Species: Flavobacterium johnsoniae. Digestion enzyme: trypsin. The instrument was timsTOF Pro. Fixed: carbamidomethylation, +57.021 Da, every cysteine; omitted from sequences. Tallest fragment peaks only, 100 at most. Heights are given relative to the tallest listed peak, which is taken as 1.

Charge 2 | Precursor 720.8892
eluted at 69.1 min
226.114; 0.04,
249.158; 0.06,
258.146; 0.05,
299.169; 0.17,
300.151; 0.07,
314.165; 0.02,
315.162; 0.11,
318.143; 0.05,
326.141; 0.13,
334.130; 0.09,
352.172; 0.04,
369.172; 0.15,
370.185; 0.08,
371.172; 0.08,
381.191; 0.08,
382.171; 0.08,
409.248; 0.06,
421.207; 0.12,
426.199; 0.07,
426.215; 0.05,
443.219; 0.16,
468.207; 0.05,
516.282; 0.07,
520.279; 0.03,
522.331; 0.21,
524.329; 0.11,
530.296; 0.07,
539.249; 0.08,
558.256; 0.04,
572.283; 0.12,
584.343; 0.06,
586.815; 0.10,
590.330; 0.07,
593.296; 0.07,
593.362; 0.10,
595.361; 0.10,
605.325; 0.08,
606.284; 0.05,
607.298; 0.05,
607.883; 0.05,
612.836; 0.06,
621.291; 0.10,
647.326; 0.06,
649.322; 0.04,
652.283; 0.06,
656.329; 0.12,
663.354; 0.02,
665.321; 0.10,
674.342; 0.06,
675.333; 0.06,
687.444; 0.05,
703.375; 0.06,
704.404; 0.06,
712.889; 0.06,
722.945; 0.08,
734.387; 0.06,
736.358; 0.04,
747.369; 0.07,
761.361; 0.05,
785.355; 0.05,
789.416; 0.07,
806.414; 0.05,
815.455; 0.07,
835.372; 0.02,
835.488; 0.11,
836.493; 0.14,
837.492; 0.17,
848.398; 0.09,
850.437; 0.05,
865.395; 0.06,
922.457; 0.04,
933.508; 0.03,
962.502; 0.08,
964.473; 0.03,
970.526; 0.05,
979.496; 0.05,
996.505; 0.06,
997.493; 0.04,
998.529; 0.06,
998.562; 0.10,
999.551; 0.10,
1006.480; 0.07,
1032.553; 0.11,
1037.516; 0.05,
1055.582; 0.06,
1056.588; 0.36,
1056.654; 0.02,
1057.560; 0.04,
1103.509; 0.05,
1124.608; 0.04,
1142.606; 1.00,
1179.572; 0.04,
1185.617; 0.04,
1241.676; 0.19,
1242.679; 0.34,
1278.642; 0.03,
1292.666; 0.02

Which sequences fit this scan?
AQVSGYLEAIYVK [99%]

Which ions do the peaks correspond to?
409.25 y3; 522.33 y4; 593.36 y5; 835.49 y7; 998.56 y8; 1055.58 y9; 1142.61 y10; 1241.68 y11; 299.17 b3; 443.22 b5; 606.28 b6; 1032.55 b10; 704.40 y6-H2O; 1124.61 y10-H2O; 612.84 y11-NH3 2+; 369.17 b4-NH3; 426.20 b5-NH3; 421.21 internal SGYL

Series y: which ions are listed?
y3, y4, y5, y7, y8, y9, y10 and y11.

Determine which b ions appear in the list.
b3, b5, b6 and b10.

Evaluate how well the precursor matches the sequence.
The m/z calculates to 720.8903, so the error is -1.5 ppm.